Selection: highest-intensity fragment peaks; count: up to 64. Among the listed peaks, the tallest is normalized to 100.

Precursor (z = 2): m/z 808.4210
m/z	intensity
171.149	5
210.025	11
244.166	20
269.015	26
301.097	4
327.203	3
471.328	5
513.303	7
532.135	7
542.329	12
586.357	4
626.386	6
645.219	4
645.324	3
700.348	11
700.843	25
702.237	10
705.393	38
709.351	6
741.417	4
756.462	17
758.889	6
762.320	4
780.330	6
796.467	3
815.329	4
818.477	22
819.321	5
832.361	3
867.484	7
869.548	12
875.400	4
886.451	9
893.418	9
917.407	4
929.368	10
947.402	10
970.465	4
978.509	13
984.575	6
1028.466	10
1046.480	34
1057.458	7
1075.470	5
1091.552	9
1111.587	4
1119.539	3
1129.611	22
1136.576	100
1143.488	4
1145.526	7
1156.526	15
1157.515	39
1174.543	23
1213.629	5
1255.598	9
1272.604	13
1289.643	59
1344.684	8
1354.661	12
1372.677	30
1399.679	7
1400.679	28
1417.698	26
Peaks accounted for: no assignments
Best hit: none found
Observed mass: 1614.827 Da

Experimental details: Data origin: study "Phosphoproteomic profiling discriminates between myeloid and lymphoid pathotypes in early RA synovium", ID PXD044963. The sample material stems from Homo sapiens. Experimental condition: material: synovial tissue biopsy; clinical group: rheumatoid arthritis, myeloid pathotype; treatment: none (treatment-naive); extract: total proteome. Proteins were subjected to digestion with trypsin. Acquired on Q Exactive.